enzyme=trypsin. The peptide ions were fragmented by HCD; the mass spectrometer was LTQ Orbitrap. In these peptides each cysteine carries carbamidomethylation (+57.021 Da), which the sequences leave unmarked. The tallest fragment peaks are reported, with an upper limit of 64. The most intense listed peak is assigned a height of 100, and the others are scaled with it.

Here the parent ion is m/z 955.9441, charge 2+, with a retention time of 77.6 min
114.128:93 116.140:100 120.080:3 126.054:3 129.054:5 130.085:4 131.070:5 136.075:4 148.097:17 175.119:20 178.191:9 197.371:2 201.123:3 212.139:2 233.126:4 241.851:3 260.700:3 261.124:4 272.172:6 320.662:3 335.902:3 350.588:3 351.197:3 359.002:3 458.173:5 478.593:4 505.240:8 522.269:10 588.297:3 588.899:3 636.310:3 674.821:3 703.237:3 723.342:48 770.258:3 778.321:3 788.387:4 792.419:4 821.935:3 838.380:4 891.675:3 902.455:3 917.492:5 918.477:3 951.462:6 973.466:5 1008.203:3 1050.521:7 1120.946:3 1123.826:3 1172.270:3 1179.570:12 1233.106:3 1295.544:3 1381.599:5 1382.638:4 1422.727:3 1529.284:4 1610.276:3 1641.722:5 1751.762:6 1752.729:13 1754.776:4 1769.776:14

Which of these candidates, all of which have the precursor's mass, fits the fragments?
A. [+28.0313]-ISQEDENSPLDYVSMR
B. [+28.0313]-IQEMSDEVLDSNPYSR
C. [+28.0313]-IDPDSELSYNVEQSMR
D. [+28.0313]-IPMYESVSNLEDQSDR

B, that is, [+28.0313]-IQEMSDEVLDSNPYSR. Matched b and y fragment ions: 2 for A, 11 for B, 2 for C and 3 for D.

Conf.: 0.90
Explained peaks: 114.13 -> a1, 136.08 -> imm Y, 175.12 -> y1, 261.12 -> internal-PY, 505.24 -> y4-NH3, 522.27 -> y4, 636.31 -> y5, 723.34 -> y6, 838.38 -> y7, 951.46 -> y8, 1050.52 -> y9, 1179.57 -> y10, 1381.60 -> y12, 1641.72 -> y14, 1751.76 -> y15-H2O, 1752.73 -> y15-NH3, 1769.78 -> y15